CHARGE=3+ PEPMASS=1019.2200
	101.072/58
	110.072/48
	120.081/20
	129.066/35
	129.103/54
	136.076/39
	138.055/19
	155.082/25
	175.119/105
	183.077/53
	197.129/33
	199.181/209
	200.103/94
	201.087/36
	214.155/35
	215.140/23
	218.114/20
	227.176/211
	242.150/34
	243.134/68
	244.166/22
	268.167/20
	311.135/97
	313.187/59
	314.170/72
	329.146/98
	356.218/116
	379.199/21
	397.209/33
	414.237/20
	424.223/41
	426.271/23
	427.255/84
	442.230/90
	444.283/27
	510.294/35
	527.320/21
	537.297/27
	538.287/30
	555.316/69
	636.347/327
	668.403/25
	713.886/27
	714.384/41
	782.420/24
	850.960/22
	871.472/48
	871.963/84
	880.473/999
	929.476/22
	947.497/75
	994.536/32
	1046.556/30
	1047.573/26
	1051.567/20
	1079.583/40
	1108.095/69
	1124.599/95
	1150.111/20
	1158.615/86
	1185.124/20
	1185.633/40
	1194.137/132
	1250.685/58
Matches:
#1 LLEAQIATGGIIDPVHSHRVPVDVAYQR isolated at M+1, 90%
PTMs: none
Molecular formula: C136H220N40O40
Monoisotopic mass: 3053.6411 Da
Cleavages seen: 16 of 27
Protein match: Plectin (PLEC, Q15149)
Protein positions: 3601-3628
Taxon: Homo sapiens
Fragment matches: 175.119 = y1+, 636.347 = y5+, 947.497 = y8+, 1046.556 = y9+, 713.886 = y12++, 782.420 = y13++, 880.473 = y15++, 994.536 = y17++, 1079.583 = y19++, 1108.095 = y20++, 1158.615 = y21++, 1194.137 = y22++, 1250.685 = y23++, 227.176 = b2+, 356.218 = b3+, 427.255 = b4+, 555.316 = b5+, 668.403 = b6+, 929.476 = y8-H2O+, 1185.633 = y10-NH3+, 871.472 = y15-H2O++, 871.963 = y15-NH3++, 1150.111 = y21-NH3++, 1185.124 = y22-H2O++, 537.297 = b5-H2O+, 538.287 = b5-NH3+, 199.181 = a2+, 527.320 = a5+, 183.077 = internal-EA-H2O, 197.129 = internal-PV, 200.103 = internal-AQ, 201.087 = internal-EA, 214.155 = internal-QI-CO, 215.140 = internal-LE-CO, 242.150 = internal-QI, 243.134 = internal-LE, 311.135 = internal-EAQ-H2O, 313.187 = internal-AQI, 314.170 = internal-LEA, 329.146 = internal-EAQ, 414.237 = internal-QIAT, 442.230 = internal-LEAQ, 714.384 = internal-PVHSHR, 101.072 = imm(Q), 110.072 = imm(H), 136.076 = imm(Y)

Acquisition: The biological source of the sample is Homo sapiens. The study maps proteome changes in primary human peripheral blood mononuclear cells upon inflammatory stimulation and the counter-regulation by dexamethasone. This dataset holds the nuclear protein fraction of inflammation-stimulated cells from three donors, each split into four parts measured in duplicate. The sample: material: peripheral blood mononuclear cells; treatment: inflammatory stimulation; extract: nuclear proteins; method: Q Exactive LC-MS/MS. The protease here was trypsin. Acquired with HCD fragmentation.